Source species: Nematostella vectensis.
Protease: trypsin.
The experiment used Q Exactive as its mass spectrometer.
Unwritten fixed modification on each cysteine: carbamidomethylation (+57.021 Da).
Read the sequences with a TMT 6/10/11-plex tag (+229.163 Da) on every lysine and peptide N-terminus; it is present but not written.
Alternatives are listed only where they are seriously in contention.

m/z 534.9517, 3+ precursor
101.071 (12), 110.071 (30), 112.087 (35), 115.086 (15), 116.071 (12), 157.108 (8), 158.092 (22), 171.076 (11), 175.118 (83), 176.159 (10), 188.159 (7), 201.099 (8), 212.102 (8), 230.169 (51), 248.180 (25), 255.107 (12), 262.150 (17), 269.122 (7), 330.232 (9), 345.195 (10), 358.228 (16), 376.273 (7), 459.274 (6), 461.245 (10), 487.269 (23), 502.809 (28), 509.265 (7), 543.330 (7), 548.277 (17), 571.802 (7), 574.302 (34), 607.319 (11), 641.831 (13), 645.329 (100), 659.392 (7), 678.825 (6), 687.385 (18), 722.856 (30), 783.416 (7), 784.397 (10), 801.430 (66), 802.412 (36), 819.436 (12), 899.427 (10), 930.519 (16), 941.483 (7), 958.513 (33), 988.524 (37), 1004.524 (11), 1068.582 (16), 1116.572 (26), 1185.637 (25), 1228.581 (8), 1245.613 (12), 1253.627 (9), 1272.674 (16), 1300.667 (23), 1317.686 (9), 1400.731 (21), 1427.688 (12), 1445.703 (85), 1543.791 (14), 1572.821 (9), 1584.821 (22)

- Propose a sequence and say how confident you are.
  #1 QESLDRPSASQR: 99%

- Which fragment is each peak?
  m/z 645.329: y6
m/z 175.118: y1
m/z 801.430: y7
m/z 230.169: whole tag
m/z 802.412: b5
m/z 112.087: R-NH3 immonium
m/z 574.302: b3
m/z 958.513: b6
m/z 1116.572: y10
m/z 487.269: b2
m/z 1300.667: b10
m/z 158.092: y1-NH3
m/z 687.385: b4
m/z 548.277: y5
m/z 1272.674: a10
m/z 358.228: b1
m/z 930.519: a6
m/z 641.831: b10-H2O++
m/z 101.071: Q immonium
m/z 1245.613: y11
m/z 607.319: b9++
m/z 784.397: b5-H2O
m/z 899.427: y8-NH3
m/z 461.245: y4
m/z 330.232: a1
m/z 1228.581: y11-NH3
m/z 157.108: y1-H2O
m/z 571.802: b8++
m/z 659.392: a4
m/z 783.416: y7-H2O
m/z 941.483: b6-NH3
m/z 459.274: a2

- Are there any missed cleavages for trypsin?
  Missed cleavages: none.

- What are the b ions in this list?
  b1, b2, b3, b4, b5, b6, b8, b9 and b10.

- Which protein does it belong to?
  Negative elongation factor E (NEMVEDRAFT_v1g237481, A7SSM2), residues 96 to 107.

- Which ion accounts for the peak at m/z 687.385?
  Identity of m/z 687.385: b4 - the first 4 residues (QESL), charge 1+.